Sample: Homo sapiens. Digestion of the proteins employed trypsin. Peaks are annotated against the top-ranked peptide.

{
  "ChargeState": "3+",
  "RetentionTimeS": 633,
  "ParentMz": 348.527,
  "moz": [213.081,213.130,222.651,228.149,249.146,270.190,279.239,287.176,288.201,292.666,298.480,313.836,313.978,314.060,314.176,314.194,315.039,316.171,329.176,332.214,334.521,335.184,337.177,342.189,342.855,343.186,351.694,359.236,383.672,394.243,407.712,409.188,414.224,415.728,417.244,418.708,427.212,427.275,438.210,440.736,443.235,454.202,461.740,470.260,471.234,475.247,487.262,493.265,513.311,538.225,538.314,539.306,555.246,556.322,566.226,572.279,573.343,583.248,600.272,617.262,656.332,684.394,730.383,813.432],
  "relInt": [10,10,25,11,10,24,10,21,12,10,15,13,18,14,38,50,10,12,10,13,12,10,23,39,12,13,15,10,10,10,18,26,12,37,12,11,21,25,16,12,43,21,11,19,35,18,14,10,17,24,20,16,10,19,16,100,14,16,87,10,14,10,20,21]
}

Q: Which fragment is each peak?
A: 572.279: a_4; 600.272: b_4; 314.194: a_2; 443.235: a_3; 342.189: b_2; 415.728: y_6++; 471.234: b_3; 222.651: y_3++; 427.275: y_3-NH3; 454.202: b_3-NH3; 287.176: y_4++; 813.432: y_6-NH3; 556.322: y_4-NH3; 583.248: b_4-NH3; 351.694: y_5++; 573.343: y_4; 343.186: y_5-NH3++; 342.855: p-NH3+++

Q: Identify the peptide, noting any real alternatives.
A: [+57.0215]-RQEELRR
Match confidence: 90%

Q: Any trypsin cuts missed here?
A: 2 missed: after R1 and R6.

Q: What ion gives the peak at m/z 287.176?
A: The identity of the m/z 287.176 peak is y_4++: the last 4 residues (ELRR), charge 2+.